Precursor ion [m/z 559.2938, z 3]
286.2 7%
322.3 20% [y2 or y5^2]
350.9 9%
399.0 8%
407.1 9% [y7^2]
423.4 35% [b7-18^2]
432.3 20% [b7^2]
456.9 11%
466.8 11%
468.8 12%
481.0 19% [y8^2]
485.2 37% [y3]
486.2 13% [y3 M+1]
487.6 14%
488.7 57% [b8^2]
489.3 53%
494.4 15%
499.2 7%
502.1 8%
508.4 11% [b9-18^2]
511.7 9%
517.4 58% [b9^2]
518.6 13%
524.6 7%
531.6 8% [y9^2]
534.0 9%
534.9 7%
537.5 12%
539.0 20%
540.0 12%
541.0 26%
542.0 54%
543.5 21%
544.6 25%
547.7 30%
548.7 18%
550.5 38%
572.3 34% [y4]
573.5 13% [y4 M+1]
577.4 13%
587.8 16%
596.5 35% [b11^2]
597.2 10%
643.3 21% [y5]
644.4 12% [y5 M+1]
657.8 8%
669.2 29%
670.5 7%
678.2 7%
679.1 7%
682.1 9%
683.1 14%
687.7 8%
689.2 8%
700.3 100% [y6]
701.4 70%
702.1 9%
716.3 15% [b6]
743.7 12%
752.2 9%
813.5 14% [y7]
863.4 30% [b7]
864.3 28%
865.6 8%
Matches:
1. RDEITTFLGASYFR: 99%
Chemical formula: C76H114N20O23
Precursor mass error: +13.7 ppm
Bond coverage: 7 of 13
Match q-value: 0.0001
Residues whose order the peaks leave open: R1-T5, Y12-R14

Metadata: Recorded for this sample: organism: Azotobacter chroococcum; strain: NCIMB 8003; material: cells. Cleavage enzyme: trypsin. Spectra were recorded on Orbitrap Fusion using CID fragmentation. Fragment m/z values are accurate only to about 0.5.